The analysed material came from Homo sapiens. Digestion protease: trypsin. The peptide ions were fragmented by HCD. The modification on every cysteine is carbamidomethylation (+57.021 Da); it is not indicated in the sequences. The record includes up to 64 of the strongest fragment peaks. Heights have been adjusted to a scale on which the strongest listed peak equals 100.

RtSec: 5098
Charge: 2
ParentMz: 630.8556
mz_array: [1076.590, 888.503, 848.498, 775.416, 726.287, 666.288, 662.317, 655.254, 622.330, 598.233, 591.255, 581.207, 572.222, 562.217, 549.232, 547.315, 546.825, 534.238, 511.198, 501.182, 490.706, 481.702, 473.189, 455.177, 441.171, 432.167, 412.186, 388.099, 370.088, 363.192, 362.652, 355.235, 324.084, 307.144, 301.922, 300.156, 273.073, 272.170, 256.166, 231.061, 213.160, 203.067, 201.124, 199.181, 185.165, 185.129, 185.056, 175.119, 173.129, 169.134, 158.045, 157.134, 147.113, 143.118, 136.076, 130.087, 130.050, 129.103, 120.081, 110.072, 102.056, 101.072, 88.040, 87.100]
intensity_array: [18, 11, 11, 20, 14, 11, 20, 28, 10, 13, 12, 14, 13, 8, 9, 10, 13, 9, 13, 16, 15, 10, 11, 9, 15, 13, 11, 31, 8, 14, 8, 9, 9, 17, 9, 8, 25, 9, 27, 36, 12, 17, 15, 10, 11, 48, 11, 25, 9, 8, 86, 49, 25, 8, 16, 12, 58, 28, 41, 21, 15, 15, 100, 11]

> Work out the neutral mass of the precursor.
Taking the proton mass 1.00728 off the m/z and then multiplying by 2 gives 1259.697 Da.

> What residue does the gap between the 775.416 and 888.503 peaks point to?
They sit 113.087 apart, and that matches leucine or isoleucine (L/I) (residue mass 113.084).

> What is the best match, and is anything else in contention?
LASTLLDAITDK - 0.99

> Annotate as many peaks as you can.
88.040 Imm-D | 129.103 y1-H2O | 130.087 y1-NH3 | 147.113 y1 | 157.134 a2 | 185.129 b2 | 363.192 y3 | 547.315 y5 | 775.416 y7 | 888.503 y8 | 1076.590 y10

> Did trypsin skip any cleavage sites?
The peptide contains none.

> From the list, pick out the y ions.
y1, y3, y5, y7, y8 and y10.